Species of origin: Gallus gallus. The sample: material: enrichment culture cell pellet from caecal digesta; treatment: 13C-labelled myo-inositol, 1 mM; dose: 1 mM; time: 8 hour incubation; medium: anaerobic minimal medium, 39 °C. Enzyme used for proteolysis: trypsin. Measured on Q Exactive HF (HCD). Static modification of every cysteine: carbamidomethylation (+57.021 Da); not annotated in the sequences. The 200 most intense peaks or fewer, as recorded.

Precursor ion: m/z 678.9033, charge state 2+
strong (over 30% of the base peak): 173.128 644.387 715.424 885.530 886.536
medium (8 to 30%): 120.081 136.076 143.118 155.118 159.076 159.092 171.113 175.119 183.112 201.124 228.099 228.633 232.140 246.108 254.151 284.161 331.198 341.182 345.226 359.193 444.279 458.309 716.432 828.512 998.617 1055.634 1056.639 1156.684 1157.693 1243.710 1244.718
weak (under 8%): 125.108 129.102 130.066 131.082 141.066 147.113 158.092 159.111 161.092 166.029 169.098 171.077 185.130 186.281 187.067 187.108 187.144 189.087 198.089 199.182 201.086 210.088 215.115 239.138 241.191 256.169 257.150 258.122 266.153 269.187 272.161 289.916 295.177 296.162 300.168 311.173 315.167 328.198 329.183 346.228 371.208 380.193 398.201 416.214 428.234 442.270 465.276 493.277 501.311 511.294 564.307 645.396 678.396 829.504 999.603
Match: ISTGLGIAWILGR
Confidence in the match: very high, 99%
Lower-ranked matches: none in contention
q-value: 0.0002; From protein: Glutathione S-transferase 3, mitochondrial (MGST3, A0A8V0Y9R9); Location: 85-97; Observed mass: 1355.792 Da; Stretches of unproven order: none
Fragment ions: 131.082 = internal-TG-28, 141.066 = internal-TG-18, 143.118 = internal-GL-28, 158.092 = y1-17, 159.076 = internal-TG, 159.092 = imm W, 161.092 = internal-ST-28, 171.077 = internal-ST-18, 171.113 = internal-GL, 173.128 = a2, 175.119 = y1, 183.112 = b2-18, 185.130 = internal-IA, 189.087 = internal-ST, 201.124 = b2, 215.115 = y2-17, 228.099 = internal-STG-18, 232.140 = y2, 246.108 = internal-STG, 254.151 = internal-TGL-18, 258.122 = internal-AW, 272.161 = internal-TGL, 284.161 = b3-18, 328.198 = y3-17, 329.183 = internal-TGLG, 331.198 = a4, 341.182 = b4-18, 345.226 = y3, 346.228 = y3 M+1, 359.193 = b4, 371.208 = internal-IAW, 458.309 = y4, 511.294 = b6-18, 644.387 = y5, 715.424 = y6, 716.432 = y6 M+1, 828.512 = y7, 885.530 = y8, 886.536 = y8 M+1, 998.617 = y9, 1055.634 = y10, 1056.639 = y10 M+1, 1156.684 = y11, 1157.693 = y11 M+1, 1243.710 = y12, 1244.718 = y12 M+1